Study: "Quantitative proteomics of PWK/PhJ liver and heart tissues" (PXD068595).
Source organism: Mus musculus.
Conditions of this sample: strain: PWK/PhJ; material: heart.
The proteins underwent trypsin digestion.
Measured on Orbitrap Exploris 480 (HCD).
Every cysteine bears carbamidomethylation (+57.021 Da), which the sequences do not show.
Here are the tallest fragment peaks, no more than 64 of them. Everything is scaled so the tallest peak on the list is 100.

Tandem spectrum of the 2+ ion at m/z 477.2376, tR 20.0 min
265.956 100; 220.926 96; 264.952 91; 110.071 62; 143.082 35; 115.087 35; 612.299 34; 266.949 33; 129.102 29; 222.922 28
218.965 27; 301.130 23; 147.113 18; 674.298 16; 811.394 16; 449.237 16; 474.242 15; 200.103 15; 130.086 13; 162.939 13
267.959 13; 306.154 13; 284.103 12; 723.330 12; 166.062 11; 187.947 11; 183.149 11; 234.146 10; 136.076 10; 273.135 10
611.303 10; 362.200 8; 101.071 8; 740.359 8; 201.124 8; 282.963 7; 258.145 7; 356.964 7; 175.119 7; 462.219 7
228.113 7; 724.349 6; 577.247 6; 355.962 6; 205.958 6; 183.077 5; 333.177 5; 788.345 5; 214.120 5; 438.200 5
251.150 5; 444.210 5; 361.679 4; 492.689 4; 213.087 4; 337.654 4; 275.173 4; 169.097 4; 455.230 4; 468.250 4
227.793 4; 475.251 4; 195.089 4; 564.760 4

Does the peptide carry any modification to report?
None.

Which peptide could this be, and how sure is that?
  AAAQYSSQK (99%)

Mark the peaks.
101.071 (imm(Q)), 115.087 (a2), 129.102 (y1-H2O), 130.086 (y1-NH3), 136.076 (imm(Y)), 143.082 (b2), 147.113 (y1), 214.120 (b3), 258.145 (y2-NH3), 275.173 (y2), 361.679 (y6-H2O++), 362.200 (y3), 449.237 (y4), 612.299 (y5), 723.330 (y6-NH3), 740.359 (y6), 811.394 (y7)